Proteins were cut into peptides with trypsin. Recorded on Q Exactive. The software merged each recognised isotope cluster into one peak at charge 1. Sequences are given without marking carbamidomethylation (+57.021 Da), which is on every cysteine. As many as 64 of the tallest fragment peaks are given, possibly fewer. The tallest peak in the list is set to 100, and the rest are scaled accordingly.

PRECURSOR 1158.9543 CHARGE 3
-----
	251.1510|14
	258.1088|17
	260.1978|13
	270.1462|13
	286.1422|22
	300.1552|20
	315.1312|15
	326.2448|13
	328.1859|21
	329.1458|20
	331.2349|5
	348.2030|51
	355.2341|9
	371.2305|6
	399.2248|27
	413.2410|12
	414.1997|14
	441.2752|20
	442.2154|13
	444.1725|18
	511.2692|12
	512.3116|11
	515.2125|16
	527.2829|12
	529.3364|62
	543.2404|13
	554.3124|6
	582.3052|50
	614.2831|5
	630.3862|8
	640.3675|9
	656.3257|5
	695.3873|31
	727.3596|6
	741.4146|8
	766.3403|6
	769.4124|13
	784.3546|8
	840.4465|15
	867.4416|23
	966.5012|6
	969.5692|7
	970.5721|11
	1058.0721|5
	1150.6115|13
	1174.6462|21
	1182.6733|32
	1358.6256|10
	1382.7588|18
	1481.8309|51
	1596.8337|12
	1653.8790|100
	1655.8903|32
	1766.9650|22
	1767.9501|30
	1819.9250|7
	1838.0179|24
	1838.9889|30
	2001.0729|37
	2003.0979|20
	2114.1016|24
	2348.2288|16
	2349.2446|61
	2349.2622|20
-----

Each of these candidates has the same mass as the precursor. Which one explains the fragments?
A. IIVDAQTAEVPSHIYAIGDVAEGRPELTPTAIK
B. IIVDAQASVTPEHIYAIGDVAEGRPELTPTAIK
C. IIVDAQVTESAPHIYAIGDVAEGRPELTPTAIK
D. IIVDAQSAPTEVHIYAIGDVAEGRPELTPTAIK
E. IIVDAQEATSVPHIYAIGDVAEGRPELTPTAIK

Best fit: E

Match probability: 0.99
Labelled peaks: y16+ (1653.8790) | y5+ (529.3364) | int PHI (348.2030) | y14+ (1481.8309) | int PHIYA (582.3052) | y19+ (2001.0729) | y11+ (1182.6733) | b32-H2O++ (1655.8903) | int PHIYAI (695.3873) | int IVDA (399.2248) | y18+ (1838.0179) | y17+ (1766.9650) | int VDA (286.1422) | int IVD (328.1859) | y22++ (1174.6462) | int VAE (300.1552) | b4+ (441.2752) | int AQE (329.1458) | int DAQE (444.1725) | y13+ (1382.7588) | int QE (258.1088) | y22+ (2348.2288) | int DAQ (315.1312) | b8+ (840.4465) | int HI (251.1510) | int VDAQ (414.1997) | b3+ (326.2448) | y2+ (260.1978) | int PTA (270.1462) | b7+ (769.4124) | int LTPT (413.2410) | y15+ (1596.8337) | int PHIY (511.2692) | b5+ (512.3116) | b6+ (640.3675) | y14++ (741.4146) | y6+ (630.3862) | y9+ (969.5692) | y3+ (331.2349)